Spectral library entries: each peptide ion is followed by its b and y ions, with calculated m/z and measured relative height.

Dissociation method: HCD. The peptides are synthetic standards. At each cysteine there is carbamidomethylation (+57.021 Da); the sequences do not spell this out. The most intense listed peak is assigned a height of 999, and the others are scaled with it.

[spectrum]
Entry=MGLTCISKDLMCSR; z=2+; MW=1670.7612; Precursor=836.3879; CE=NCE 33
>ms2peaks
[175.12,150] = y1
[189.07,170] = b2
[262.15,60] = y2
[302.15,180] = b3
[403.20,130] = b4
[422.18,90] = y3
[455.22,20] = y7^2+
[498.73,20] = y8^2+
[553.22,130] = y4
[555.28,30] = y9^2+
[563.23,110] = b5
[635.29,130] = y10^2+
[666.31,380] = y5
[676.32,50] = b6
[685.81,350] = y11^2+
[742.36,90] = y12^2+
[763.35,20] = b7
[770.87,160] = y13^2+
[781.33,330] = y6
[909.43,260] = y7
[996.46,999] = y8
[1006.47,60] = b9
[1109.54,340] = y9
[1119.55,30] = b10
[1269.57,320] = y10
[1370.62,200] = y11
[1540.73,20] = y13

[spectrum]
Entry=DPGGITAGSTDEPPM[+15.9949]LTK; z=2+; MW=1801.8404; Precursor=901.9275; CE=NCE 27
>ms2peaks
[147.11,80] = y1
[213.09,60] = b2
[248.16,120] = y2
[270.11,80] = b3
[327.13,679] = b4
[361.24,80] = y3
[440.21,799] = b5
[541.26,400] = b6
[605.33,120] = y5
[612.30,519] = b7
[669.32,200] = b8
[682.32,80] = y13^2+
[702.39,999] = y6
[738.87,40] = y14^2+
[756.35,120] = b9
[795.89,20] = y16^2+
[831.43,240] = y7
[844.41,140] = y17^2+
[857.40,80] = b10
[946.46,140] = y8
[972.43,100] = b11
[1047.50,180] = y9
[1101.47,300] = b12
[1134.53,220] = y10
[1191.56,939] = y11
[1262.59,460] = y12
[1363.64,999] = y13
[1476.73,80] = y14
[1533.75,20] = y15
[1555.69,20] = b16
[1590.77,40] = y16

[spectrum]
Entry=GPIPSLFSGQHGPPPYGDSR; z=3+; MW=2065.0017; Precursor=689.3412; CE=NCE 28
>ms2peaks
[155.08,320] = b2
[175.12,10] = y1
[262.15,140] = y2
[268.17,100] = b3
[444.71,30] = y8^2+
[541.75,10] = y10^2+
[634.29,10] = y12^2+
[677.81,50] = y13^2+
[694.32,30] = y6
[751.34,90] = y14^2+
[791.37,40] = y7
[807.89,60] = y15^2+
[851.40,120] = y16^2+
[888.42,100] = y8
[899.93,999] = y17^2+
[945.44,100] = y9
[946.45,30] = b19^2+
[956.47,40] = y18^2+
[1082.50,30] = y10

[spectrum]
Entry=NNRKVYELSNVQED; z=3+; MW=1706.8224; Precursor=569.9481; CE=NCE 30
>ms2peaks
[134.04,484] = y1
[263.09,182] = y2
[385.19,61] = b3
[391.15,50] = y3
[452.74,61] = b7^2+
[509.28,101] = b8^2+
[552.79,172] = b9^2+
[609.81,999] = b10^2+
[612.36,81] = b5
[659.35,535] = b11^2+
[723.38,313] = b12^2+
[775.42,81] = b6
[787.90,50] = b13^2+
[904.46,101] = b7
[1017.55,61] = b8

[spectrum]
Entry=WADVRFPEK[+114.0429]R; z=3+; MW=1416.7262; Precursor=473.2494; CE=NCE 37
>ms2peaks
[175.12,90] = y1
[322.18,20] = y4^2+
[395.71,20] = y5^2+
[417.26,170] = y2
[473.76,30] = y6^2+
[523.30,999] = y7^2+
[546.30,20] = y3
[580.81,160] = y8^2+
[616.33,280] = y9^2+
[643.35,180] = y4
[790.42,120] = y5

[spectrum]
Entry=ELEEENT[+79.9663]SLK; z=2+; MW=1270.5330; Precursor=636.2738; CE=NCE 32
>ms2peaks
[147.11,989] = y1
[243.13,989] = b2
[260.20,340] = y2
[347.23,639] = y3
[642.29,619] = y5
[900.37,899] = y7
[1029.41,999] = y8

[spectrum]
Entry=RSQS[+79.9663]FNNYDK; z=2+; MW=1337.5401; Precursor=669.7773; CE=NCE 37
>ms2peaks
[147.11,779] = y1
[262.14,999] = y2
[372.20,250] = b3
[425.20,320] = y3
[539.25,220] = y4
[653.29,80] = y5
[914.35,190] = b7

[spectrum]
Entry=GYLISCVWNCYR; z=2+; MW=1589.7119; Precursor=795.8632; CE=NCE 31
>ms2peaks
[175.12,130] = y1
[221.09,380] = b2
[334.18,410] = b3
[338.18,90] = y2
[447.26,20] = b4
[498.21,50] = y3
[612.26,160] = y4
[798.34,410] = y5
[897.40,170] = y6
[1057.43,380] = y7
[1144.47,999] = y8
[1257.55,300] = y9
[1370.63,40] = y10

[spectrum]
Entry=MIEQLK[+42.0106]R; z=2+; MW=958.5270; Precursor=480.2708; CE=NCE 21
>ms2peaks
[175.12,140] = y1
[245.13,260] = b2
[345.22,60] = y2
[358.21,110] = y5^2+
[374.17,110] = b3
[414.75,60] = y6^2+
[458.31,110] = y3
[586.37,170] = y4
[715.41,999] = y5
[828.49,170] = y6

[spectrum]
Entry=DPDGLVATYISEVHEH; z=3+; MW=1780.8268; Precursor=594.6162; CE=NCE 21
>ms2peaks
[156.08,562] = y1
[213.09,291] = b2
[261.13,21] = y4^2+
[285.12,21] = y2
[328.11,354] = b3
[369.16,208] = y6^2+
[385.14,187] = b4
[422.18,166] = y3
[425.71,187] = y7^2+
[498.22,416] = b5
[507.24,146] = y8^2+
[521.25,125] = y4
[557.76,291] = y9^2+
[593.28,749] = y10^2+
[597.29,229] = b6
[642.81,999] = y11^2+
[650.29,187] = y5
[668.33,146] = b7
[699.36,208] = y12^2+
[727.87,541] = y13^2+
[737.32,791] = y6
[769.37,208] = b8
[785.38,645] = y14^2+
[850.41,250] = y7
[932.44,208] = b9
[1013.47,83] = y8
[1045.52,42] = b10
[1114.52,62] = y9

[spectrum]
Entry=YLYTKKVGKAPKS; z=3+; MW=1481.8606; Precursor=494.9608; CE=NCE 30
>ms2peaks
[106.05,70] = y1
[234.14,20] = y2
[277.15,230] = b2
[331.20,110] = y3
[343.71,20] = y7^2+
[402.23,60] = y4
[407.76,20] = y8^2+
[440.22,20] = b3
[471.81,70] = y9^2+
[522.33,180] = y10^2+
[530.33,20] = y5
[576.84,20] = b10^2+
[587.35,110] = y6
[603.86,999] = y11^2+
[625.37,10] = b11^2+
[660.41,320] = y12^2+
[686.42,70] = y7
[689.42,40] = b12^2+
[814.51,70] = y8
[942.61,20] = y9

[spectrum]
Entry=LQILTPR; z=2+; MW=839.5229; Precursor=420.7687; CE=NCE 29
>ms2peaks
[175.12,30] = y1
[242.15,430] = b2
[272.17,110] = y2
[373.22,120] = y3
[486.30,380] = y4
[599.39,999] = y5
[727.45,100] = y6

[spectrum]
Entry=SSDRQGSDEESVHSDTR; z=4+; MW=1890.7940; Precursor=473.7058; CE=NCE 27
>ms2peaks
[175.07,220] = b2
[175.12,20] = y1
[276.17,669] = y2
[308.15,170] = y5^2+
[316.14,30] = b6^2+
[357.68,50] = y6^2+
[359.66,40] = b7^2+
[391.19,20] = y3
[392.17,20] = y10^3+
[401.20,100] = y7^2+
[417.17,30] = b8^2+
[446.20,50] = b4
[465.72,200] = y8^2+
[478.23,210] = y4
[530.24,250] = y9^2+
[534.91,140] = y14^3+
[573.25,999] = y15^3+
[574.26,60] = b5
[587.75,340] = y10^2+
[602.26,799] = y16^3+
[615.28,230] = y5
[631.28,180] = b6
[659.78,130] = y12^2+
[714.35,30] = y6
[718.31,50] = b7
[801.38,60] = y7
[833.34,50] = b8
[930.43,20] = y8